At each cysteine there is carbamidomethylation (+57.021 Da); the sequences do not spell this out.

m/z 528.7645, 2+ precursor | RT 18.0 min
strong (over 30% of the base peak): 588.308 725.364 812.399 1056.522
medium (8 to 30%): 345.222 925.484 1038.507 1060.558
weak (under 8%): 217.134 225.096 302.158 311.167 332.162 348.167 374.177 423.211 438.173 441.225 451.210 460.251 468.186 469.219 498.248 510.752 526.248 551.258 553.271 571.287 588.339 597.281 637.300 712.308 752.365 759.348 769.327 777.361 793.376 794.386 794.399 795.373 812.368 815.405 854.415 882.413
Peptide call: MLSHGADGLR
Probability: 0.99
Mods: none
Monoisotopic mass: 1055.5182 Da
Error: -3.6 ppm
Bond coverage: 9 of 9
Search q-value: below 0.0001
Taxon: Caulobacter vibrioides
Neutral mass: 1055.514 Da
Order taken from the database: none
Explained peaks: p 1056.52; y8 812.40; y6 588.31; y7 725.36; y9 925.48; y3 345.22; y8-H2O 794.39; a4 441.23; y6-NH3 571.29; b7 712.31; y4 460.25; b4 469.22; a2 217.13; b4-H2O 451.21; internal SH 225.10; b3 332.16; b6 597.28; b9 882.41; b5 526.25; y8-NH3 795.37; b8 769.33; a9 854.42; a5 498.25

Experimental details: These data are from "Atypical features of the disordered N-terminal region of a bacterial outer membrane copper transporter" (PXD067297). The sample was taken from Caulobacter vibrioides NA1000. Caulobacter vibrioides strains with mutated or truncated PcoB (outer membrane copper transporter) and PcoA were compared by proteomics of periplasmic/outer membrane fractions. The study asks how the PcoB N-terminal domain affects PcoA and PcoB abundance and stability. The sample: strain: NA1000; medium: PYE. Enzyme used for proteolysis: trypsin. MS used: timsTOF Pro.